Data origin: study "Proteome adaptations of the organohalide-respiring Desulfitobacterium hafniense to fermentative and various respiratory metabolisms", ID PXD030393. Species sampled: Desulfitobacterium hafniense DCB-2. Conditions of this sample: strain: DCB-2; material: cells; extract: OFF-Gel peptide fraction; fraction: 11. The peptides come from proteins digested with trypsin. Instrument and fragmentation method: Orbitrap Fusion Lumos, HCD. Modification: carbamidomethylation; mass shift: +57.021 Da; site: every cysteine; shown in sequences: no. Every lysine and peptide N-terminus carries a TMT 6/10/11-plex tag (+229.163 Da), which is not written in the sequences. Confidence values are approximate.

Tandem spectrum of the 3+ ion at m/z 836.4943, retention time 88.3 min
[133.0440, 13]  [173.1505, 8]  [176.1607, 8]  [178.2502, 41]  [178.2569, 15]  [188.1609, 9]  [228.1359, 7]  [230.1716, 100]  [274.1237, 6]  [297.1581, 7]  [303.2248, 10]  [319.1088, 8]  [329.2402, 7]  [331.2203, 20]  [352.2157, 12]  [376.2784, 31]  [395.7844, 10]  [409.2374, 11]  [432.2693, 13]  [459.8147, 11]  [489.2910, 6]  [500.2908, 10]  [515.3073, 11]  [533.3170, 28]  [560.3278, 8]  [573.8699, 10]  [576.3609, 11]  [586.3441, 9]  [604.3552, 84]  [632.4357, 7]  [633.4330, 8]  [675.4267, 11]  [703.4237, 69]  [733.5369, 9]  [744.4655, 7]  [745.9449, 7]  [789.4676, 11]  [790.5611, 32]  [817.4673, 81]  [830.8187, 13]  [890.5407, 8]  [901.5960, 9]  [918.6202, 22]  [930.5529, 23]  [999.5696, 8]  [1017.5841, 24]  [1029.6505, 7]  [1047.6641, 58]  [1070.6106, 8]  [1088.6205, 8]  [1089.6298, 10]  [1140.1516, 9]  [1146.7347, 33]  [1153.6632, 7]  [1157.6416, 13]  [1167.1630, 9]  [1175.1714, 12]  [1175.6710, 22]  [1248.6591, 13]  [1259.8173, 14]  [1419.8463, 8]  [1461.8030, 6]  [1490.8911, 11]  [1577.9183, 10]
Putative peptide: TTTAVNLSACLVEQGKK (99%)
Mods: only the fixed ones | Mass error: +8.5 ppm | Matched intensity: 78% | Cleavages seen: 16 of 16 | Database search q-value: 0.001 | Neutral mass: 2506.461 Da | Stretches of unproven order: none
Assignments: 133.0440 [immonium C(cam)] | 228.1359 [internal NL] | 230.1716 [whole tag] | 274.1237 [internal CL] | 303.2248 [a_1] | 319.1088 [internal SAC] | 331.2203 [b_1] | 376.2784 [y_1] | 395.7844 [y_3++] | 432.2693 [b_2] | 459.8147 [y_4++] | 515.3073 [b_3-H2O] | 533.3170 [b_3] | 573.8699 [y_6++] | 576.3609 [a_4] | 586.3441 [b_4-H2O] | 604.3552 [b_4] | 675.4267 [a_5] | 703.4237 [b_5] | 733.5369 [y_2] | 745.9449 [y_9++] | 789.4676 [y_10++] | 790.5611 [y_3] | 817.4673 [b_6] | 830.8187 [prec-NH3+++] | 901.5960 [y_4-NH3] | 918.6202 [y_4] | 930.5529 [b_7] | 999.5696 [b_8-H2O] | 1017.5841 [b_8] | 1029.6505 [y_5-H2O] | 1047.6641 [y_5] | 1070.6106 [b_9-H2O] | 1088.6205 [b_9] | 1089.6298 [b_9 isotope] | 1146.7347 [y_6] | 1248.6591 [b_10] | 1259.8173 [y_7] | 1419.8463 [y_8] | 1490.8911 [y_9] | 1577.9183 [y_10]